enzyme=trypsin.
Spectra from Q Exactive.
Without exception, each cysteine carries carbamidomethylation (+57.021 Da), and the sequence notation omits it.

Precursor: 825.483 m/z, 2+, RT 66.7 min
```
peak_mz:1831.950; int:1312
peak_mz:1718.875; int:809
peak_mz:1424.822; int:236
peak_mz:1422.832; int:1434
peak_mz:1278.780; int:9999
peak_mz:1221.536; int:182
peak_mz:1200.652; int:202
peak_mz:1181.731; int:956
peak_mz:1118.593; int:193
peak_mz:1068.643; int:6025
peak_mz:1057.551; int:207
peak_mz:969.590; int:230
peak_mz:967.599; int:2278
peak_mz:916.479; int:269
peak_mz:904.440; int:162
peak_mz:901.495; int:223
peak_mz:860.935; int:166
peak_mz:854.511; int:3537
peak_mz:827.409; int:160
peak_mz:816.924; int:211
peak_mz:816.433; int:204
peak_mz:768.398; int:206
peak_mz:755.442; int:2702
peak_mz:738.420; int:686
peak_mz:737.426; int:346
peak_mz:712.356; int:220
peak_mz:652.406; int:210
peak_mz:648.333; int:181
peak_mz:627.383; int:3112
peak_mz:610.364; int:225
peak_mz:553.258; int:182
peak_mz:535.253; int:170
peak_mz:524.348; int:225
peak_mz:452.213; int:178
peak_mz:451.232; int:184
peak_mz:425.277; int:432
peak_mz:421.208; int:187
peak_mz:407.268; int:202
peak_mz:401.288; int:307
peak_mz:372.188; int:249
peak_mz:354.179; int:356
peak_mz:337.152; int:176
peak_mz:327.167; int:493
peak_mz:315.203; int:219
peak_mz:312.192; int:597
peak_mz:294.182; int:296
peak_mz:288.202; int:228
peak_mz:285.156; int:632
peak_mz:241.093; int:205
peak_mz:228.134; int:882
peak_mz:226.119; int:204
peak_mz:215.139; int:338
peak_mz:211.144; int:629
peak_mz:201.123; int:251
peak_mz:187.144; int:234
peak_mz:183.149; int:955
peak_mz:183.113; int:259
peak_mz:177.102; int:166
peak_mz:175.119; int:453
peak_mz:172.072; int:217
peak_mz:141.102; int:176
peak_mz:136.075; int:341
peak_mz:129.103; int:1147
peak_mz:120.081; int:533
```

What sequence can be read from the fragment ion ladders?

Given a precursor m/z of 825.483 and a charge of 2+, the neutral mass equals 1648.951 Da.

The y series is read from the C-terminus and starts from water plus a proton (19.018):
y1 175.119: +156.101 = R
y2 288.202: +113.083 = L/I
y3 401.288: +113.086 = L/I
y5 627.383: +226.095 = possibly E + P
y6 755.442: +128.059 = Q
y7 854.511: +99.069 = V
y8 967.599: +113.088 = L/I
y9 1068.643: +101.044 = T
y10 1181.731: +113.088 = L/I
y11 1278.780: +97.049 = P
y13 1422.832: +144.052 = possibly G + S
Step from the last y ion to MH+: 227.13 = possibly A + R, or L/I + N, or Q + V

Take a proton (1.007) as the start and read the b series from the N-terminus:
b2 228.134: +227.127 = possibly A + R, or L/I + N, or Q + V
b3 285.156: +57.022 = G
b4 372.188: +87.032 = S

Together the steps give [227.127]GSPLTLVQ[226.095]LLR, with each open stretch written as its mass. Mass does not tell L from I, so L stands for either.

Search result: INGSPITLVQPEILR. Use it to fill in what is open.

227.127: IN, 227.127 by calculation
226.095: PE, 226.095 by calculation
Calculated mass 1648.951 Da; observed 1648.951 Da.

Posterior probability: 0.99
Interpreted peaks: [(175.12, "y(1) +R"), (288.20, "y(2) +L"), (401.29, "y(3) +I"), (627.38, "y(5) +PE"), (755.44, "y(6) +Q"), (854.51, "y(7) +V"), (967.60, "y(8) +L"), (1068.64, "y(9) +T"), (1181.73, "y(10) +I"), (1278.78, "y(11) +P"), (1422.83, "y(13) +GS"), (228.13, "b(2) +IN"), (285.16, "b(3) +G"), (372.19, "b(4) +S"), (737.43, "y(6)-H2O"), (738.42, "y(6)-NH3"), (354.18, "b(4)-H2O"), (451.23, "b(5)-H2O"), (452.21, "b(5)-NH3"), (172.07, "internal NG"), (183.15, "internal PI-CO"), (187.14, "internal IT-CO"), (211.14, "internal PI"), (215.14, "internal IT"), (226.12, "internal QP"), (294.18, "internal PIT-H2O"), (312.19, "internal PIT"), (425.28, "internal PITL"), (524.35, "internal PITLV"), (652.41, "internal PITLVQ")]